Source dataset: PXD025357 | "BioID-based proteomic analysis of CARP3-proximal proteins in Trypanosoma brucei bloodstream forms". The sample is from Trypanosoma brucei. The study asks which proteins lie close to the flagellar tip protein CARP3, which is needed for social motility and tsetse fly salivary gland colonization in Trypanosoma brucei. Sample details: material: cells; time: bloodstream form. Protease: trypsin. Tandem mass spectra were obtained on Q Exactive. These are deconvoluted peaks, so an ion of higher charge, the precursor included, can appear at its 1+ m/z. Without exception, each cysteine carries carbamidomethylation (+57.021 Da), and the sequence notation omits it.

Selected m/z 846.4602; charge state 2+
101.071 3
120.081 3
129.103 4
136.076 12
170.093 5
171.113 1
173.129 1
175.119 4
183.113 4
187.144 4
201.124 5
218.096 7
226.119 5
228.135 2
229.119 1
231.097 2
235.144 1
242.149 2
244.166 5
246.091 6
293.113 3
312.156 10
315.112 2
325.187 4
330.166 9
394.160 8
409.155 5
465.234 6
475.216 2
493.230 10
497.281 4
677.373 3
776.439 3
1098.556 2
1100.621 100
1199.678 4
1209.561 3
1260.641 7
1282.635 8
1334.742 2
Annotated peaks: 1100.621 y9 | 136.076 immonium Y | 312.156 b3-18 | 493.230 b4 | 330.166 b3 | 394.160 internal-TEY | 465.234 a4 | 201.124 b2 | 226.119 internal-PQ | 175.119 y1 | 325.187 internal-VPQ | 183.113 b2-18 | 677.373 y5 | 101.071 immonium Q | 776.439 y6 | 293.113 internal-EY | 120.081 immonium F | 231.097 internal-TE | 242.149 internal-IQ | 228.135 internal-QV | 475.216 b4-18 | 173.129 a2
ID: VTEYVPQVVNFIQR
Confidence in the match: 0.99
Modifications: none | Formula: C78H122N20O22 | Matched intensity: 73% | Backbone bonds with an ion: 7 of 13 | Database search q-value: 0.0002 | Protein match: cysteine--tRNA ligase (Tb06.3A7.350, Q585F2) | Residues: 263-276